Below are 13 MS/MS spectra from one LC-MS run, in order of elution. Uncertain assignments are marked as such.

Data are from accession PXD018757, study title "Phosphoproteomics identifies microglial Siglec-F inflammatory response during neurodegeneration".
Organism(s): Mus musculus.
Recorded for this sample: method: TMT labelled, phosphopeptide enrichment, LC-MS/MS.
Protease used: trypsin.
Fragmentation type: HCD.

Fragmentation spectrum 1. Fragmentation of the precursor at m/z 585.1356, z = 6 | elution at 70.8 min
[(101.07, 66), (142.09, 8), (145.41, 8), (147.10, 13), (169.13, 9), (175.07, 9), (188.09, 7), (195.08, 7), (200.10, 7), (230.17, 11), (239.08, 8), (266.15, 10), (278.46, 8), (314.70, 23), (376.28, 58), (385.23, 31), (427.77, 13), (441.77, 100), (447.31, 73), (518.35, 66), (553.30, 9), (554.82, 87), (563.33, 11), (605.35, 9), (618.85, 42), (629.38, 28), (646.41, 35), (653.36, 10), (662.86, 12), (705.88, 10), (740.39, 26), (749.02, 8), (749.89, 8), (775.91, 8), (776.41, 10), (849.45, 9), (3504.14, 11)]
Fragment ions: {"376.28": "y1 +K[+229.1629]", "447.31": "y2 +A", "518.35": "y3 +A", "646.41": "y4 +Q", "385.23": "b5^2+", "441.77": "b6^2+ +L", "554.82": "b8^2+ +PE", "618.85": "b9^2+ +Q", "705.88": "b11^2+ +SS", "629.38": "y4-NH3", "653.36": "b10-H2O^2+", "740.39": "b12-H3PO4^2+", "775.91": "b13-H3PO4^2+", "175.07": "int. SS", "200.10": "int. AQ", "101.07": "imm. Q", "230.17": "tag ion", "776.41": "b13-H3PO4^2+ 13C"}
Putative IDs: {"[+229.1629]-ARPSQLPEQSSS[+79.9663]AQQNGSVSDISPVQAAK[+229.1629]": "45%", "[+229.1629]-ARPSQLPEQS[+79.9663]SSAQQNGSVSDISPVQAAK[+229.1629]": "35%", "[+229.1629]-ARPSQLPEQSS[+79.9663]SAQQNGSVSDISPVQAAK[+229.1629]": "10%"}

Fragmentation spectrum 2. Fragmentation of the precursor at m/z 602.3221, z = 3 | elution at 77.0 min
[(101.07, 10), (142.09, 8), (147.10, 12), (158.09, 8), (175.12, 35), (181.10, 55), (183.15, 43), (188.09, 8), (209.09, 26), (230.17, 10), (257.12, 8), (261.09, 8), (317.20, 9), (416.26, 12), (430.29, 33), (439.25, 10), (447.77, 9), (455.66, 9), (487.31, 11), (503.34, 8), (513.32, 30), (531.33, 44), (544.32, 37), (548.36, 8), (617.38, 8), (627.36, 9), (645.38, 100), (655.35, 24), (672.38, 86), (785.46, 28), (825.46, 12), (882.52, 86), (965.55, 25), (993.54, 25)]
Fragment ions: {"175.12": "y1 +R", "416.26": "y3 +QL", "544.32": "y4 +Q", "672.38": "y5 +Q", "785.46": "y6 +I", "882.52": "y7 +P", "317.20": "b1 +[+229.1629]-S", "430.29": "b2 +L", "531.33": "b3 +T", "645.38": "b4 +N", "158.09": "y1-NH3", "655.35": "y5-NH3", "965.55": "y8-H3PO4", "513.32": "b3-H2O", "627.36": "b4-H2O", "825.46": "b6-H3PO4", "503.34": "a3", "617.38": "a4", "257.12": "int. QQ", "101.07": "imm. Q", "230.17": "tag ion"}
Putative IDs: {"[+229.1629]-SLTNPT[+79.9663]PIQQQLR": "99%"}

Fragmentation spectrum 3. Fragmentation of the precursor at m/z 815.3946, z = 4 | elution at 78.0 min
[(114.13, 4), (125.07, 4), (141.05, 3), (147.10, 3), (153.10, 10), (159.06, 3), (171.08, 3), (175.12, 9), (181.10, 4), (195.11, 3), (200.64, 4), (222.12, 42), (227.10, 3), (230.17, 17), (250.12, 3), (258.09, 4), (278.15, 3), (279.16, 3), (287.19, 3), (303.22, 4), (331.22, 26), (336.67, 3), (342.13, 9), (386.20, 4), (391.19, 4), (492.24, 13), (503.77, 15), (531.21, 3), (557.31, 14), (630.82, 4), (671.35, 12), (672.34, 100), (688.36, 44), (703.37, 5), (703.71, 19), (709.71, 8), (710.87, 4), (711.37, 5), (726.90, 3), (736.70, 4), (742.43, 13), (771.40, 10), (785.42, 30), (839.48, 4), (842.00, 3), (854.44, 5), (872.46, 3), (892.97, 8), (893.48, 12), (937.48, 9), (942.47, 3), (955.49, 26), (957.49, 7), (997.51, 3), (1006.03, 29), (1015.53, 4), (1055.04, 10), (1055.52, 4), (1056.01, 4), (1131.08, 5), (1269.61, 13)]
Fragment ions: {"175.12": "y1 +R", "391.19": "y3 +SE", "492.24": "y4 +T", "688.36": "y6 +PV", "331.22": "b1 +[+229.1629]-T", "557.31": "b3 +PE", "672.34": "b4 +D", "785.42": "b5 +I", "872.46": "b6 +S", "771.40": "y7-H3PO4", "386.20": "y7-H3PO4^2+", "1269.61": "y11-H3PO4", "892.97": "y14-H3PO4^2+", "957.49": "y15-H3PO4^2+", "1006.03": "y16-H3PO4^2+", "854.44": "b6-H2O", "955.49": "b7-H3PO4", "937.48": "b13-H2O^2+", "303.22": "a1", "195.11": "int. PP", "227.10": "int. PE", "258.09": "int. PC[+57.0215]", "342.13": "int. PED", "742.43": "int. PEGTK[+229.1629]", "839.48": "int. PPEGTK[+229.1629]", "230.17": "tag ion", "893.48": "y14-H3PO4^2+ 13C"}
Putative IDs: {"[+229.1629]-TPEDIST[+79.9663]PPEGTK[+229.1629]PC[+57.0215]LQT[+79.9663]PVTSER": "95%"}

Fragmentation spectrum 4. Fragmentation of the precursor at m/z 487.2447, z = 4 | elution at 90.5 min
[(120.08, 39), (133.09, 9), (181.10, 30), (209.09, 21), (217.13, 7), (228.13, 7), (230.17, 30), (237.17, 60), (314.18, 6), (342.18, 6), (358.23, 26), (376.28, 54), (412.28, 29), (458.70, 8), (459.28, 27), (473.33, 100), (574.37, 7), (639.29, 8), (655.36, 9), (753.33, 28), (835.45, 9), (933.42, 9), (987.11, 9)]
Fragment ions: {"376.28": "y1 +K[+229.1629]", "473.33": "y2 +P", "237.17": "y2^2+", "574.37": "y3 +T", "639.29": "b3 +[+229.1629]-S[+79.9663]LE", "753.33": "b4 +N", "412.28": "b2-H3PO4", "655.36": "b4-H3PO4", "933.42": "b6-H3PO4", "342.18": "int. PPF", "120.08": "imm. F", "230.17": "tag ion"}
Putative IDs: {"[+229.1629]-S[+79.9663]LENPT[+79.9663]PPFTPK[+229.1629]": "98%"}

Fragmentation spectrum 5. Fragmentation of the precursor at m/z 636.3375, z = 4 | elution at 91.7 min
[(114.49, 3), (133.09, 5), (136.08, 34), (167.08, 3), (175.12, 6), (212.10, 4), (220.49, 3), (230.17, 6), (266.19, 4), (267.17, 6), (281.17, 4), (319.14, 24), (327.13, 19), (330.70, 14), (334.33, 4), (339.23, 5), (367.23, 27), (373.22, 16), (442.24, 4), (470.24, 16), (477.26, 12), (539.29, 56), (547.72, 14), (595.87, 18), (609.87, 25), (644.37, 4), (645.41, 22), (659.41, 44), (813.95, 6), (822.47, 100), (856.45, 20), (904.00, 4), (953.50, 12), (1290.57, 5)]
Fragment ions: {"175.12": "y1 +R", "373.22": "y3 +PT", "319.14": "y5^2+ +PS[+79.9663]", "609.87": "b9^2+", "659.41": "b10^2+ +V", "822.47": "b13^2+ +PND", "904.00": "b14^2+ +Y", "442.24": "y4-H3PO4", "539.29": "y5-H3PO4", "813.95": "b13-NH3^2+", "212.10": "int. PN", "327.13": "int. PND", "136.08": "imm. Y", "230.17": "tag ion"}
Putative IDs: {"[+229.1629]-TLEPVRPPVVPNDYVPS[+79.9663]PTR": "90%"}

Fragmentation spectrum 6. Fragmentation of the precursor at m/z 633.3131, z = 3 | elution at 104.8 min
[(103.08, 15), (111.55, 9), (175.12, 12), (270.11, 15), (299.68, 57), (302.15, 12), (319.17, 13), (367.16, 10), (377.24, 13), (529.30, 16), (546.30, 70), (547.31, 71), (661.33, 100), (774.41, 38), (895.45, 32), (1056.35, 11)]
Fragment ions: {"175.12": "y1 +R", "319.17": "y3 +SG", "546.30": "y6 +GGL", "661.33": "y7 +D", "774.41": "y8 +L", "377.24": "b1 +[+229.1629]-F", "302.15": "y3-NH3", "547.31": "b3-H3PO4", "270.11": "int. PGD", "367.16": "int. PPGD"}
Putative IDs: {"[+229.1629]-FST[+79.9663]PPGDLLDGGLSGR": "65%", "[+229.1629]-FS[+79.9663]TPPGDLLDGGLSGR": "25%"}

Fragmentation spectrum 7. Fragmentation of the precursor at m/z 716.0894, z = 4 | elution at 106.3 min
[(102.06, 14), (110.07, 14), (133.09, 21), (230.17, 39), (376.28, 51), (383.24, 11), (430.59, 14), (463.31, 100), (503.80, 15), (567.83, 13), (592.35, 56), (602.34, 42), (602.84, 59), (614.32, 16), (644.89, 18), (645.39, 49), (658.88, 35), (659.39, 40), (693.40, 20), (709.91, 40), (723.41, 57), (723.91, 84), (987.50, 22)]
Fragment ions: {"376.28": "y1 +K[+229.1629]", "463.31": "y2 +S", "592.35": "y3 +E", "693.40": "y4 +T", "503.80": "b6^2+", "567.83": "b8^2+ +GA", "602.34": "b9-H3PO4^2+", "658.88": "b10-H3PO4^2+", "723.41": "b11-H3PO4^2+", "102.06": "imm. E", "110.07": "imm. H", "230.17": "tag ion", "602.84": "b9-H3PO4^2+ 13C", "659.39": "b10-H3PO4^2+ 13C", "723.91": "b11-H3PO4^2+ 13C"}
Putative IDs: {"[+229.1629]-RQLHIEGAS[+79.9663]LELS[+79.9663]DDDTESK[+229.1629]": "90%"}

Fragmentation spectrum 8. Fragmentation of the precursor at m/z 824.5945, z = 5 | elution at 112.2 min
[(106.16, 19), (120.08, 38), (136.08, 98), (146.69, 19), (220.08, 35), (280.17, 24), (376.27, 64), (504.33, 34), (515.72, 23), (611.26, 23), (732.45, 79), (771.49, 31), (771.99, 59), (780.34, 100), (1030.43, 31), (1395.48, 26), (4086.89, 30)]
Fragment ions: {"376.27": "y1 +K[+229.1629]", "504.33": "y2 +Q", "732.45": "y4 +EV", "771.49": "y9^2+", "780.34": "b5", "1030.43": "b7 +YS", "120.08": "imm. F", "136.08": "imm. Y"}
Putative IDs: {"[+229.1629]-SSC[+57.0215]SEYSPS[+79.9663]IESDPEGFEIS[+79.9663]PEK[+229.1629]IIEVQK[+229.1629]": "30%", "[+229.1629]-SSC[+57.0215]SEYSPSIES[+79.9663]DPEGFEIS[+79.9663]PEK[+229.1629]IIEVQK[+229.1629]": "20%", "[+229.1629]-SSC[+57.0215]SEYSPS[+79.9663]IES[+79.9663]DPEGFEISPEK[+229.1629]IIEVQK[+229.1629]": "10%"}

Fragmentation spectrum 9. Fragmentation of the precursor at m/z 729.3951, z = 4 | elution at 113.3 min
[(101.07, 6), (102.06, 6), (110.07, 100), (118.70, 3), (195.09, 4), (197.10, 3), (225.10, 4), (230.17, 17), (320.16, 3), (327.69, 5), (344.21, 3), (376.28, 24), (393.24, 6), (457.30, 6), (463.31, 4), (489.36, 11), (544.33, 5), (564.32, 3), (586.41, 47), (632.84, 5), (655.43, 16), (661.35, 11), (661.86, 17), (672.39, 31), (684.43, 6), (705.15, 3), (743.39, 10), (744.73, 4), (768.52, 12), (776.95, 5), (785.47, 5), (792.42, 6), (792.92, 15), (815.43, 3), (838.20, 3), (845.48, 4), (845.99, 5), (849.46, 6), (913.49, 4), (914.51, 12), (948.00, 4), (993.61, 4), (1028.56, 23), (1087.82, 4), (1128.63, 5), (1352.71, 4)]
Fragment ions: {"376.28": "y1 +K[+229.1629]", "489.36": "y2 +L", "586.41": "y3 +P", "344.21": "b1 +[+229.1629]-N", "457.30": "b2 +L", "544.33": "b3 +S", "672.39": "b4 +Q", "785.47": "b5 +I", "914.51": "b6 +E", "1028.56": "b7 +N", "632.84": "b9^2+ +VH", "661.35": "b10^2+ +G", "792.42": "b12^2+ +YV", "655.43": "y4-H3PO4", "768.52": "y5-H3PO4", "849.46": "y5-NH3", "776.95": "y12-H3PO4^2+", "845.48": "y13-H3PO4^2+", "948.00": "b15-NH3^2+", "195.09": "int. HG", "197.10": "int. SH-CO", "225.10": "int. SH", "320.16": "int. GYV", "101.07": "imm. Q", "102.06": "imm. E", "110.07": "imm. H", "230.17": "tag ion", "661.86": "b10^2+ 13C", "845.99": "y13-H3PO4^2+ 13C"}
Putative IDs: {"[+229.1629]-NLSQIENVHGYVLQSHIS[+79.9663]PLK[+229.1629]": "99%"}

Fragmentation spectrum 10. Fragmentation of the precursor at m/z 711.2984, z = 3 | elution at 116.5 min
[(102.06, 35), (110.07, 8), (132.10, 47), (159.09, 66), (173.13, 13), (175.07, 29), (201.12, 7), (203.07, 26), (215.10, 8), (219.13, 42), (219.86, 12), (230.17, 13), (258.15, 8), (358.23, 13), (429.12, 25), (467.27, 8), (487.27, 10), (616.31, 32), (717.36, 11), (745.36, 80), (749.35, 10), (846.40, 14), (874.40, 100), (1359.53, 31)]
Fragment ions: {"132.10": "y1 +L", "219.13": "y2 +S", "358.23": "b1 +[+229.1629]-Q", "487.27": "b2 +E", "616.31": "b3 +E", "745.36": "b4 +E", "874.40": "b5 +E", "201.12": "y2-H2O", "717.36": "a4", "846.40": "a5", "175.07": "int. DS-CO", "203.07": "int. DS", "215.10": "int. VD", "102.06": "imm. E", "159.09": "imm. W", "230.17": "tag ion"}
Putative IDs: {"[+229.1629]-QEEEEWT[+79.9663]DDDLVDSL": "95%"}

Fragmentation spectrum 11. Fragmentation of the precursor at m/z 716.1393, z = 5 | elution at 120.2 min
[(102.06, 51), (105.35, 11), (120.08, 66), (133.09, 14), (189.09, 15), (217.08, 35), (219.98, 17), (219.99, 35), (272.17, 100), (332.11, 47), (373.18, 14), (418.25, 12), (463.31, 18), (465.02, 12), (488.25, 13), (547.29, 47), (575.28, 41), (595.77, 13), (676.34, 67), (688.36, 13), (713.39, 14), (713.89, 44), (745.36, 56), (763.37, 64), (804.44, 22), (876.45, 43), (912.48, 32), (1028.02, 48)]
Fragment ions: {"272.17": "y2 +PR", "488.25": "y4 +SE", "575.28": "y5 +S", "688.36": "y6 +L", "713.39": "y12^2+", "418.25": "b2 +[+229.1629]-ST", "547.29": "b3 +E", "676.34": "b4 +E", "763.37": "b5 +S", "876.45": "b6 +L", "912.48": "y8-H2O", "804.44": "y14-H3PO4^2+", "745.36": "b5-H2O", "189.09": "int. ES-CO", "217.08": "int. ES", "332.11": "int. SED", "102.06": "imm. E", "120.08": "imm. F"}
Putative IDs: {"[+229.1629]-STEESLSEDAFTESELS[+79.9663]PIREELLSSEPR": "85%"}

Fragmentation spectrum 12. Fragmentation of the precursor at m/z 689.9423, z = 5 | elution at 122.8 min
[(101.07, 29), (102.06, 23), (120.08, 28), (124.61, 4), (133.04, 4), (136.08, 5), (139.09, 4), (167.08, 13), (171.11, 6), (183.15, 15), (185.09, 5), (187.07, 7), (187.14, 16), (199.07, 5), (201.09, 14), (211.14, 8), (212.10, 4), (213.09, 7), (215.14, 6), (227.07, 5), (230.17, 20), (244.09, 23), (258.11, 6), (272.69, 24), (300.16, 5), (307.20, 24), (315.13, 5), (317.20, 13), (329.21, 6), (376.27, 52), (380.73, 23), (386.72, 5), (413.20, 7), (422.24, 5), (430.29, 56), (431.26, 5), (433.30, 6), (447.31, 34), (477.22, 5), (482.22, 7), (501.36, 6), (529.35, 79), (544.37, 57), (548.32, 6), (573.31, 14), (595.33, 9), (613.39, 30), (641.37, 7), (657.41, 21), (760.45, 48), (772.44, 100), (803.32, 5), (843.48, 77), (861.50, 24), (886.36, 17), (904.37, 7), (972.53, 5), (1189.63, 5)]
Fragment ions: {"376.27": "y1 +K[+229.1629]", "447.31": "y2 +A", "544.37": "y3 +P", "272.69": "y3^2+", "317.20": "b1 +[+229.1629]-S", "430.29": "b2 +L", "529.35": "b3 +V", "657.41": "b4 +Q", "772.44": "b5 +D", "843.48": "b6 +A", "613.39": "y4-H3PO4", "307.20": "y4-H3PO4^2+", "760.45": "y5-H3PO4", "380.73": "y5-H3PO4^2+", "861.50": "y6-H3PO4", "431.26": "y6-H3PO4^2+", "1189.63": "y9-H3PO4", "595.33": "y9-H3PO4^2+", "501.36": "a3", "171.11": "int. GL", "183.15": "int. PL-CO", "187.07": "int. DA", "187.14": "int. TI-CO", "201.09": "int. AE", "211.14": "int. PL", "215.14": "int. TI", "244.09": "int. QD", "258.11": "int. EQ", "300.16": "int. IEG", "315.13": "int. QDA", "413.20": "int. PLSD", "101.07": "imm. Q", "102.06": "imm. E", "120.08": "imm. F", "133.04": "imm. C(cam)", "230.17": "tag ion"}
Putative IDs: {"[+229.1629]-SLVQDAPLSDC[+57.0215]TETIEGLAEQTFS[+79.9663]PAK[+229.1629]": "99%"}

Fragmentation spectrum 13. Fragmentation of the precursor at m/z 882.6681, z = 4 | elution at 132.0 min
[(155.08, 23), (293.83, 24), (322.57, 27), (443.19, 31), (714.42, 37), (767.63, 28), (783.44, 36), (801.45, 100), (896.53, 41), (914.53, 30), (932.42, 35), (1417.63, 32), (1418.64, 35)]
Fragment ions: {"932.42": "y9", "1417.63": "y14", "714.42": "b4", "801.45": "b5 +S", "914.53": "b6 +I", "783.44": "b5-H2O", "896.53": "b6-H2O", "155.08": "int. PG", "1418.64": "y14 13C"}
Putative IDs: {"[+229.1629]-EELISIPEFS[+79.9663]PVSEMIPGMSLDQNGTGNAR": "50%", "[+229.1629]-EELISIPEFSPVS[+79.9663]EMIPGMSLDQNGTGNAR": "10%"}